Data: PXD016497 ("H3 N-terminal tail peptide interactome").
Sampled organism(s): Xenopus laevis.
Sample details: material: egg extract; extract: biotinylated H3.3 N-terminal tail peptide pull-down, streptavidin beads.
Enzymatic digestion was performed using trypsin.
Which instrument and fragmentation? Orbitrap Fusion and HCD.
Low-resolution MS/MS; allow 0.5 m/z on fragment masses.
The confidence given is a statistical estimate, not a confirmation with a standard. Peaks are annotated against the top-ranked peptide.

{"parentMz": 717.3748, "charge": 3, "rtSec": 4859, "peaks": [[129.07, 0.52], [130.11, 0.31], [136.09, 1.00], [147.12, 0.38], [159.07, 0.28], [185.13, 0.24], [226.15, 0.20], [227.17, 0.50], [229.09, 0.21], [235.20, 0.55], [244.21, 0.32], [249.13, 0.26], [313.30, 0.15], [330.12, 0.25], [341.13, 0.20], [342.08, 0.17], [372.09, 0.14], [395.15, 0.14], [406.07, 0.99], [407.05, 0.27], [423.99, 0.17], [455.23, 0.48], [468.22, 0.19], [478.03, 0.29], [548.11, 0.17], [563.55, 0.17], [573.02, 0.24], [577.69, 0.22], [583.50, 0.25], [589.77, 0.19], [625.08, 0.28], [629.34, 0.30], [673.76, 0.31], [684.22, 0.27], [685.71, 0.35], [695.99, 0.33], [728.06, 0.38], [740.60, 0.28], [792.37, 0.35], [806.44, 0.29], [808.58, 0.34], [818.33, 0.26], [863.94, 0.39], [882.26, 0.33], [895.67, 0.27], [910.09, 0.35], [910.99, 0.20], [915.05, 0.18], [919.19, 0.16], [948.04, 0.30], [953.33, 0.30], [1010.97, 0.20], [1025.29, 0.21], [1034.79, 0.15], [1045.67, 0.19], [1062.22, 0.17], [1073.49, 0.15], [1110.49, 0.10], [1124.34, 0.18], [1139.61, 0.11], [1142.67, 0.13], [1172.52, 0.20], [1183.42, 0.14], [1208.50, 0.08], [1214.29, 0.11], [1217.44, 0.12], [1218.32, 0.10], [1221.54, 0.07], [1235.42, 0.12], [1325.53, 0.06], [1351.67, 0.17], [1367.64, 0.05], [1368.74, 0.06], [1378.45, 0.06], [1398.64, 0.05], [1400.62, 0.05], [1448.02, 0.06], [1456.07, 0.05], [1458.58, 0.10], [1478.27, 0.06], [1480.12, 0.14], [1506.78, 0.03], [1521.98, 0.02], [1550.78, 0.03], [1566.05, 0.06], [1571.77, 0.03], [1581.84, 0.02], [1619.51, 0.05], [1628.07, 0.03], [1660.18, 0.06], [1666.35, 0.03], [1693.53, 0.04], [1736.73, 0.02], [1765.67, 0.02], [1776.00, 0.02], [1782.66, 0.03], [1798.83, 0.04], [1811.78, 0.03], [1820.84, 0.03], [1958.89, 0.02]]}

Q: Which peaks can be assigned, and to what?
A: y1-H2O = 129.07, y1 = 147.12, Imm-W = 159.07, y2-H2O = 226.15, y2 = 244.21, a2 = 249.13, y3-NH3 = 341.13, b3-H2O = 406.07, b3-H2O 13C = 407.05, b3 = 423.99, y4 = 455.23, y5 = 583.50, y12++ = 684.22, y6 = 695.99, b12++ = 728.06, y15++ = 863.94, y7 = 882.26, y8 = 953.33, y17++ = 1010.97, y10 = 1139.61, y12 = 1367.64

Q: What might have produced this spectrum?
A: EFM[+15.9949]VFLNNSVAWLKPNPK (near certain)

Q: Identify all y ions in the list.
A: y1, y2, y4, y5, y6, y7, y8, y10, y12, y15 and y17.

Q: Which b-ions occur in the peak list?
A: b3 and b12.

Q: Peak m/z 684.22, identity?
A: The peak at m/z 684.22 belongs to y12++, i.e. the last 12 residues (NNSVAWLKPNPK), charge 2+.